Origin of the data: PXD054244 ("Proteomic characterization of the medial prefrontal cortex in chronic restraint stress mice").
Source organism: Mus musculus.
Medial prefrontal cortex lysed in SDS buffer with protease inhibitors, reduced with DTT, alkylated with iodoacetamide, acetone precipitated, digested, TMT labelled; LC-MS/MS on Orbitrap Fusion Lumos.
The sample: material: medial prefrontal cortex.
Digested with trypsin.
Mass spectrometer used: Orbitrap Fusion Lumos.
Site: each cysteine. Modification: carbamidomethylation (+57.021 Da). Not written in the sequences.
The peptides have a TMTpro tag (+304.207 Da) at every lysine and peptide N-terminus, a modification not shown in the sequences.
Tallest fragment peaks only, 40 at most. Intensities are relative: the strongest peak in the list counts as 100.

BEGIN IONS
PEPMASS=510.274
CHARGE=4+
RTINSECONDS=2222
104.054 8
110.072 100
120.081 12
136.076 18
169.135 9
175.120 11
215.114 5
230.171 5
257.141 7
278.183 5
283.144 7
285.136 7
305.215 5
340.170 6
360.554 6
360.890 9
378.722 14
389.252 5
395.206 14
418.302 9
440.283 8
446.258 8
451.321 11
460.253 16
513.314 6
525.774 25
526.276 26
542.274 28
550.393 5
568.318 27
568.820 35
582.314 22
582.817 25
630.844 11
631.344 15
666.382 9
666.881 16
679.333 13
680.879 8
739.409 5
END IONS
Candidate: VWNNGSSLQASSQLSR [60%]
Precursor neutral mass: 2037.067 Da
Annotated peaks: y1+ = 175.12, y11++ = 582.31, intact tag = 305.22, y11++ iso1 = 582.82